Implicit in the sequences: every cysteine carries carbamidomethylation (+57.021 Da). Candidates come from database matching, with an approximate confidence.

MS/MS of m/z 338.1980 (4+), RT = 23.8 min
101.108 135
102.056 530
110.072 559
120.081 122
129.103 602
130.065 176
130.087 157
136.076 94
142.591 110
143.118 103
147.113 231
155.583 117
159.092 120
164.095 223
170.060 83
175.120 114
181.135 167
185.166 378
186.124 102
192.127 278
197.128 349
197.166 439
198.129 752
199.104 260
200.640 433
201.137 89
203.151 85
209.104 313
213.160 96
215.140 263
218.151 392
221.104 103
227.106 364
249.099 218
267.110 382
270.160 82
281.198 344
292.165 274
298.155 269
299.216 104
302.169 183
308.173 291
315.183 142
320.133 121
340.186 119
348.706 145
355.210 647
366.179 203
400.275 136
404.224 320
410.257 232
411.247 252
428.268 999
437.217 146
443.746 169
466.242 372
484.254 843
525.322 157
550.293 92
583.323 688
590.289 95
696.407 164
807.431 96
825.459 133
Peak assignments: 101.108 (a1); 102.056 (imm E); 110.072 (imm H); 129.103 (y1-H2O); 130.087 (y1-NH3); 147.113 (y1); 159.092 (imm W); 185.166 (int. LV-CO); 209.104 (int. HA); 213.160 (int. LV); 218.151 (y2); 227.106 (int. PE); 249.099 (int. EH-H2O); 267.110 (int. EH); 292.165 (y5(2+)); 298.155 (b2-NH3); 308.173 (y8(3+)); 315.183 (b2); 340.186 (int. LPE); 348.706 (y6(2+)); 355.210 (y3); 366.179 (int. VEH); 400.275 (a3); 404.224 (y7-H2O(2+)); 410.257 (b3-H2O); 428.268 (b3); 437.217 (int. VEHA); 466.242 (y4-H2O); 484.254 (y4); 525.322 (b4); 583.323 (y5); 696.407 (y6)
Call: KWLPELVEHAK (prob. 99%)
Mods: none; Molecular formula: C64H100N16O16; Calculated mass: 1348.7503 Da; Precursor error: +9.3 ppm; Bond coverage: 9 of 10; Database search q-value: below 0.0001; Organism: Homo sapiens; Residues the ladder does not order: K1-W2

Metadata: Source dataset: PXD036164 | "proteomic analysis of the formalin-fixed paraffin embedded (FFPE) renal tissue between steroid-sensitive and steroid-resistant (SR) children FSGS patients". Sampled organism(s): Homo sapiens. Sample details: material: kidney biopsy, formalin-fixed paraffin-embedded; clinical group: focal segmental glomerulosclerosis (children). Proteins were proteolysed with trypsin. MS2 spectra: HCD, acquired on Q Exactive HF.